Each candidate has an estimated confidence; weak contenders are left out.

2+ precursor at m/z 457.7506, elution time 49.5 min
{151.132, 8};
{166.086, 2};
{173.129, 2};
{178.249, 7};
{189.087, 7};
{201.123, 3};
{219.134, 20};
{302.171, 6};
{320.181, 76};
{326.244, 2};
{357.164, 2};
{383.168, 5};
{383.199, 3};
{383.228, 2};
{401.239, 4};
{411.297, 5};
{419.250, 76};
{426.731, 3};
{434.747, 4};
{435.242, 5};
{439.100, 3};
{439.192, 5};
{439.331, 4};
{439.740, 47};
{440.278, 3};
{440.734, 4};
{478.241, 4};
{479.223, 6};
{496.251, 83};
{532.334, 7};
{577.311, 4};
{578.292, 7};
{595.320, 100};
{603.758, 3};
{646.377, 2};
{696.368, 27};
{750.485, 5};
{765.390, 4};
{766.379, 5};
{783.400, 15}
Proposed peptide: GPNGGIVTSL (near certain, 99%)
Monoisotopic mass: 913.4869 Da | Error: -0.3 ppm | Bonds covered: 6 of 9 | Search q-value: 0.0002 | Protein: GPN-loop GTPase 1 (GPN1, Q9HCN4) | Protein positions: 86-95 | Order not fixed by the main ion series: G1-N3
Ions assigned: {"189.087": "int TS", "201.123": "y2-H2O", "219.134": "y2", "302.171": "y3-H2O", "320.181": "y3", "383.168": "b5", "401.239": "y4-H2O", "419.250": "y4", "478.241": "b6-H2O", "479.223": "b6-NH3", "496.251": "b6", "532.334": "y5", "577.311": "b7-H2O", "578.292": "b7-NH3", "595.320": "b7", "646.377": "y7", "696.368": "b8", "765.390": "b9-H2O", "766.379": "b9-NH3", "783.400": "b9"}

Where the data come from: Source species: Homo sapiens. Immunopeptidome study searching for HLA class I ligands derived from upstream open reading frames (uORFs) in malignant and benign tissues to find tumor-associated antigens. This deposit holds only benign CD34-enriched hematopoietic progenitor cells from five donors, each measured in 3 to 5 technical replicate injections. Sample details: material: CD34-enriched hematopoietic progenitor cells from mobilized blood; clinical group: benign (no hematological malignancy); extract: HLA class I peptides (W6/32 immunoaffinity); method: nano-LC-MS/MS, Orbitrap Fusion Lumos, CID, positive. Digestion: none; peptides measured without protease treatment. The fragmentation method was CID.